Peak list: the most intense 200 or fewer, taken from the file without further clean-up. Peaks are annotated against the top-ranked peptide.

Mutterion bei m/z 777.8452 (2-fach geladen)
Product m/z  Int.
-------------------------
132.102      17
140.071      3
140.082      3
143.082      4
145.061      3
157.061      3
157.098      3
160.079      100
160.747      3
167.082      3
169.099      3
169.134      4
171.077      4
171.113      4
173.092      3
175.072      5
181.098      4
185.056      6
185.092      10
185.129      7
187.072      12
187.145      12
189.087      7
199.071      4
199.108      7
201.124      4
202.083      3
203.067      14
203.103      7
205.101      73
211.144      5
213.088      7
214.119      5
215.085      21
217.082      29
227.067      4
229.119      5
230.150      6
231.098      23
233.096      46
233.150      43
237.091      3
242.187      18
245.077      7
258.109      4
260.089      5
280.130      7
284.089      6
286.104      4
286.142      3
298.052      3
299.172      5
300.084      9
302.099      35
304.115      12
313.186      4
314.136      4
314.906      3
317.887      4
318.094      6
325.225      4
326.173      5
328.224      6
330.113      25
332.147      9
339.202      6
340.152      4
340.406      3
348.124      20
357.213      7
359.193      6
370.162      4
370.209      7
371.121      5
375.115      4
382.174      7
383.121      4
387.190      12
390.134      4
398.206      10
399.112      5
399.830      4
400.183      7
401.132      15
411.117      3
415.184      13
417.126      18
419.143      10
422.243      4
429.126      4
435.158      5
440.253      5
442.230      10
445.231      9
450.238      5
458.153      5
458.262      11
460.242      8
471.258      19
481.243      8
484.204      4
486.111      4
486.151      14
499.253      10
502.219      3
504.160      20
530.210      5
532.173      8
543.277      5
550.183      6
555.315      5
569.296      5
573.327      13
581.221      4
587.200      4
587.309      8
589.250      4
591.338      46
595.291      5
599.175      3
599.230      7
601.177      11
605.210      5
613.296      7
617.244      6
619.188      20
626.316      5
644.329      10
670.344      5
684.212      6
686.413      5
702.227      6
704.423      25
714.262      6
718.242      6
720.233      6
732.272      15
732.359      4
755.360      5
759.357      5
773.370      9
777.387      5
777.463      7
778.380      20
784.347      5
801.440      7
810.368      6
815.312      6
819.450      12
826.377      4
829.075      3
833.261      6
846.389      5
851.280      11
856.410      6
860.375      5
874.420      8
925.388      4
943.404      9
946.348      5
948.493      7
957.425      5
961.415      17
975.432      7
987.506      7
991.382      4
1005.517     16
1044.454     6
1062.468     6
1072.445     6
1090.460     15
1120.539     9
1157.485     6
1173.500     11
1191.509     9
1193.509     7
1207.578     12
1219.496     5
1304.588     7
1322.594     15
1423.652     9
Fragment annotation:
- y1, 132.102
- y2, 233.150
- y5, 591.338
- y6, 704.423
- y7, 819.450
- y8, 948.493
- y9, 1005.517
- y10, 1120.539
- y11, 1207.578
- y12, 1322.594
- y13, 1423.652
- b2, 233.096
- b3, 348.124
- b4, 435.158
- b5, 550.183
- b8, 851.280
- b11, 1193.509
- y4-H2O, 445.231
- y5-H2O, 573.327
- y6-H2O, 686.413
- y7-H2O, 801.440
- y9-H2O, 987.506
- y11-H2O 2+, 595.291
- y12-H2O, 1304.588
- b2-H2O, 215.085
- b3-H2O, 330.113
- b5-H2O, 532.173
- b7-H2O, 718.242
- b8-H2O, 833.261
- b9-H2O, 946.348
- a2, 205.101
- internal-SDG, 260.089
- internal-DGE-H2O, 284.089
- internal-TDS-H2O, 286.104
- internal-DSD-H2O, 300.084
- internal-DGE, 302.099
- internal-TDS, 304.115
- internal-TET-H2O, 314.136
- internal-DSD, 318.094
- internal-TET, 332.147
- internal-DLK, 357.213
- internal-KTE, 359.193
- internal-DSDG, 375.115
- internal-GEDL, 415.184
- internal-DGED, 417.126
- internal-TDSD, 419.143
- internal-DLKT, 458.262
- internal-KTET, 460.242
Proposed sequence: MTDSDGEDLKTETL
Certainty: 99%
Mods: none; Explained intensity: 40%; Protein match: legumain (lgmn-1, G5EBF4); Protein positions: 253-266; Species: Caenorhabditis elegans; Stretches of unproven order: K10-T11

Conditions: Sample organism: Caenorhabditis elegans. Experimental condition: strain: syp-4::ha(ie29); gfp::cosa-1(meIs8); genotype: HA-tagged SYP-4, GFP-tagged COSA-1; material: meiotic nuclei from germline; time: young adult (48 hours after L1); medium: peptone-enriched nematode growth medium with E. coli OP50; treatment: bait: anti-HA antibody (SYP-4::HA); extract: anti-HA immunoprecipitation, in-gel digestion. Protease: chymotrypsin.